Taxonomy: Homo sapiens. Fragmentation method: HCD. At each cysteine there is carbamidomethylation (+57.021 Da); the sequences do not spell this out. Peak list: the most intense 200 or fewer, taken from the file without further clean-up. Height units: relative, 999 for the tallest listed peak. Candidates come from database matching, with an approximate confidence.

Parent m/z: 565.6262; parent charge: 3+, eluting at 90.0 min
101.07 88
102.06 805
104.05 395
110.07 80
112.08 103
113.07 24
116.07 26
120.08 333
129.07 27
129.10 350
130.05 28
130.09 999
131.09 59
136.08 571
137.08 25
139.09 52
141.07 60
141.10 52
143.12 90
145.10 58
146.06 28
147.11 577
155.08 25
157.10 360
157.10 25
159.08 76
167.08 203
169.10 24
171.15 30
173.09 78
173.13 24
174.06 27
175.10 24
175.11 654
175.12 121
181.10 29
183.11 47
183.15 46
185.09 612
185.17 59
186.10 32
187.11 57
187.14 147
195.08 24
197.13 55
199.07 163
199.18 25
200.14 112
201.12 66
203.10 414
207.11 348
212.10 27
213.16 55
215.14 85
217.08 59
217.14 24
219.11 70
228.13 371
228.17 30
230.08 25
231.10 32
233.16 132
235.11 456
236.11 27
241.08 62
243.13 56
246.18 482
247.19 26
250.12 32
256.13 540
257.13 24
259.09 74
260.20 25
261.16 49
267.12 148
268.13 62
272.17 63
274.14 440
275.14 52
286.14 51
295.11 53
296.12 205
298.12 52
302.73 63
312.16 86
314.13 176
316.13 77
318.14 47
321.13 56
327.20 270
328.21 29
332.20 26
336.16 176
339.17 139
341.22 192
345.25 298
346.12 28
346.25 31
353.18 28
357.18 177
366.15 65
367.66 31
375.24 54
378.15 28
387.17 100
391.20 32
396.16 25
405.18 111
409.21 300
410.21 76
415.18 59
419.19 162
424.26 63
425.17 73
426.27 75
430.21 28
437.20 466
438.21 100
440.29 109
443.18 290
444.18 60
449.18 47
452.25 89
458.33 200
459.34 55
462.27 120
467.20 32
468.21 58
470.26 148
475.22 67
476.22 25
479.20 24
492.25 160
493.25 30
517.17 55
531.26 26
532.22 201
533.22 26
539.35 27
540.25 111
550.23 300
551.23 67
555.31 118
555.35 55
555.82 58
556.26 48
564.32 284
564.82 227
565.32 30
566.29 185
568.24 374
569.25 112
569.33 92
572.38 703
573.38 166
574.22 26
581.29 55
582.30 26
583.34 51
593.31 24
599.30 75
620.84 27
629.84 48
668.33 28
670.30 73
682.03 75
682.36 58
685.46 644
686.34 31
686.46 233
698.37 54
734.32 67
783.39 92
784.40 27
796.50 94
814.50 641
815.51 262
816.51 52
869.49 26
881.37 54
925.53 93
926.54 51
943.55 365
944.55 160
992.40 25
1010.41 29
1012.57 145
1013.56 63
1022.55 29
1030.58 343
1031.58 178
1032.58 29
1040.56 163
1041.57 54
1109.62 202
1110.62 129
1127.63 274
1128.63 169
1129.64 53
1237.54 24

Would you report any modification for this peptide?
None.

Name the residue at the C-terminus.
K = lysine.

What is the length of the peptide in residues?
Residues: 15.

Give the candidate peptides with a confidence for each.
TTAYMPSEEINLVVK, probability 0.99

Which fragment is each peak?
130.09 y(1)-NH3; 102.06 imm. E; 572.38 y(5); 175.11 a(2); 685.46 y(6); 814.50 y(7); 185.09 b(2)-H2O; 147.11 y(1); 136.08 imm. Y; 256.13 b(3)-H2O; 246.18 y(2); 437.20 b(4); 235.11 internal AY; 274.14 b(3); 203.10 b(2); 104.05 imm. M; 568.24 b(5); 228.13 internal IN; 943.55 y(8); 129.10 y(1)-H2O; 207.11 internal AY-CO; 1030.58 y(9); 550.23 b(5)-H2O; 409.21 a(4); 345.25 y(3); 443.18 internal PSEE; 1127.63 y(10); 327.20 internal NLV; 815.51 y(7) iso1; 686.46 y(6) iso1; 296.12 internal PSE-H2O; 1109.62 y(10)-H2O; 458.33 y(4); 341.22 internal INL; 1031.58 y(9) iso1; 357.18 internal EIN; 336.16 internal TAY; 314.13 internal PSE; 1128.63 y(10) iso1; 573.38 y(5) iso1; 199.07 internal SE-H2O; 419.19 b(4)-H2O; 944.55 y(8) iso1; 470.26 internal EINL; 267.12 internal YM-CO; 1012.57 y(9)-H2O; 339.17 internal EIN-H2O; 1110.62 y(10)-H2O iso1; 555.31 y(10)-H2O(2+); 200.14 internal IN-CO; 569.25 b(5) iso1; 540.25 a(5); 440.29 internal INLV; 438.21 b(4) iso1; 796.50 y(7)-H2O; 925.53 y(8)-H2O; 215.14 internal EI-CO; 173.09 internal TA; 316.13 internal MPS; 410.21 a(4) iso1; 426.27 internal NLVV; 259.09 internal EE; 670.30 internal PSEEIN; 734.32 b(7)-H2O; 551.23 b(5)-H2O iso1; 366.15 internal AYM; 1013.56 y(9)-H2O iso1; 241.08 internal EE-H2O; 444.18 internal PSEE iso1; 131.09 y(1)-NH3 iso1; 217.08 internal SE; 185.17 internal LV-CO; 145.10 internal TA-CO; 555.82 y(10)-H2O(2+) iso1; 243.13 internal EI; 459.34 y(4) iso1; 213.16 internal LV; 555.35 y(5)-NH3; 881.37 b(8); 295.11 internal YM; 1129.64 y(10) iso2; 275.14 b(3) iso1; 816.51 y(7) iso2; 298.12 internal MPS-H2O; 926.54 y(8)-H2O iso1; 556.26 internal PSEEI; 629.84 y(11)(2+); 318.14 internal TAY-H2O; 186.10 b(2)-H2O iso1; 231.10 internal EE-CO; 467.20 internal TAYM; 346.25 y(3) iso1; 228.17 y(2)-H2O; 1032.58 y(9) iso2; 1010.41 b(9); 328.21 internal NLV iso1; 346.12 internal SEE; 620.84 y(11)-H2O(2+); 236.11 internal AY iso1; 247.19 y(2) iso1; 137.08 imm. Y iso1; 155.08 internal TA-H2O; 992.40 b(9)-H2O; 257.13 b(3)-H2O iso1; 479.20 internal YMPS; 173.13 y(3)(2+); 1237.54 b(11)